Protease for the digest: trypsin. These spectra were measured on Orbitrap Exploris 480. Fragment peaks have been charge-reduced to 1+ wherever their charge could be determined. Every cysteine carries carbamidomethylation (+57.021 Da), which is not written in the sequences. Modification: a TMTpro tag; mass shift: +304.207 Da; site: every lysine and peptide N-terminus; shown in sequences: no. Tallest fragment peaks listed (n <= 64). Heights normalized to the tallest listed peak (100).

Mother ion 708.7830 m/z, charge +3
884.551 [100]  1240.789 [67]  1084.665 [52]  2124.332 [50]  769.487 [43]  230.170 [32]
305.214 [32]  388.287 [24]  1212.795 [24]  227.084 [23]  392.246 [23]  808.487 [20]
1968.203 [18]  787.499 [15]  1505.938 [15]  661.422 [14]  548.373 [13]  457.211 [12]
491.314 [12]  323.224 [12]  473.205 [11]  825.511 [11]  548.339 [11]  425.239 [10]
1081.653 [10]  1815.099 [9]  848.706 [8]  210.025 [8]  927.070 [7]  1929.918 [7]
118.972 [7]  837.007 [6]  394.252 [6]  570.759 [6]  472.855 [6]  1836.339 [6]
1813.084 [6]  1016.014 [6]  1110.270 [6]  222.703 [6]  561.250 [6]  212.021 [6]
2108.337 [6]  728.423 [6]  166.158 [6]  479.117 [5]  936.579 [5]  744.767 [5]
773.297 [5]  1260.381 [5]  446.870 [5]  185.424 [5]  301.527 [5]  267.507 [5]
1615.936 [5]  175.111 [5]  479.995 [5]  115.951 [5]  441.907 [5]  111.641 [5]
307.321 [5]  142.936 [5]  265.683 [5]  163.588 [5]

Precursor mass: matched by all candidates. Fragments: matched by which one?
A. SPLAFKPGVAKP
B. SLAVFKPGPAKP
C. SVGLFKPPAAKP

Answer: C, SVGLFKPPAAKP. Matching b and y ions: 3 for A, 3 for B and 11 for C.

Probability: 99%
Labelled peaks: y6 (884.551), b6 (1240.789), prec (2124.332), internal PPAAK (769.487), tag ion (305.214), a6 (1212.795), b1 (392.246), b5 (808.487), y5 (787.499), b9 (1505.938), b4 (661.422), y2 (548.373), b2 (491.314), b3 (548.339), y5++ (394.252)